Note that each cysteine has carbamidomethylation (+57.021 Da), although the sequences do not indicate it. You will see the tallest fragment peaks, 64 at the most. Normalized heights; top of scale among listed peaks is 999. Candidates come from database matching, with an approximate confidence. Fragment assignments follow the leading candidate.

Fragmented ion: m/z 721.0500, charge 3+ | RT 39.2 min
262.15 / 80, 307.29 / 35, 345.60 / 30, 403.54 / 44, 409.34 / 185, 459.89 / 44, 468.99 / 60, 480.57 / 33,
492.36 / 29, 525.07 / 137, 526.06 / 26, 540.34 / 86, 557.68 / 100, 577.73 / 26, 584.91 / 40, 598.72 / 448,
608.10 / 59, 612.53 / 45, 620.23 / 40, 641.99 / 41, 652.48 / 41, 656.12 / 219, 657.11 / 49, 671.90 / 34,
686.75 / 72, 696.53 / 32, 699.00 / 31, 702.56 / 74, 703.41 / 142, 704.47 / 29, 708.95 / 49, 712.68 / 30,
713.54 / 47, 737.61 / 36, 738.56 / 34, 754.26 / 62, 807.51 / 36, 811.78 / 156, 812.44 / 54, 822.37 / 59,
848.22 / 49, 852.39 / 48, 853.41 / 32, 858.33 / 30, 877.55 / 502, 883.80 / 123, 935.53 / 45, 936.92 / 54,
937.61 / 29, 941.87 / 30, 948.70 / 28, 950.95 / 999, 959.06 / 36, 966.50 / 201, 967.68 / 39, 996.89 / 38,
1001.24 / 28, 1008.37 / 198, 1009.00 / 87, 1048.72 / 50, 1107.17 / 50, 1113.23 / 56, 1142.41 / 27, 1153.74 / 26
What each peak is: 262.15 (y2 +DK) | 409.34 (y3 +F) | 540.34 (y4 +M) | 966.50 (y8) | 557.68 (y9(2+) +F) | 480.57 (b4) | 935.53 (b9) | 1048.72 (b10 +L) | 525.07 (b10(2+)) | 598.72 (b11(2+) +F) | 656.12 (b12(2+) +D) | 713.54 (b13(2+) +D) | 811.78 (b15(2+) +PV) | 950.95 (b17(2+) +MF) | 1008.37 (b18(2+) +D) | 967.68 (y8 iso1)
Call: RPLLVVGAELFDDPVMFDK, 0.98
Modified residues: none
Elemental formula: C100H157N23O28S
Theoretical neutral mass: 2160.1289 Da
Error: -0.3 ppm
Explained intensity: 53%
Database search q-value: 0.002

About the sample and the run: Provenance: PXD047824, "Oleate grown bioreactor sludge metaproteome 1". Shotgun metaproteomics and 16S rRNA gene sequencing were used to identify pathways and key microorganisms in anaerobic conversion of long-chain fatty acids by bioreactor sludge communities. Communities degrading saturated (stearate) and unsaturated (oleate) fatty acids were compared; this dataset holds gel fractions of the oleate-grown sludge. Sample details: organism: bioreactor sludge microbial community; material: anaerobic bioreactor sludge; treatment: oleate (C18:1); medium: oleate; extract: SDS-PAGE gel fraction, trypsin digest; method: nanoLC-MS/MS, LTQ-Orbitrap. Proteins were subjected to digestion with trypsin. Precursors were fragmented using CID. Fragments were measured at unit resolution, so match them within 0.5 m/z.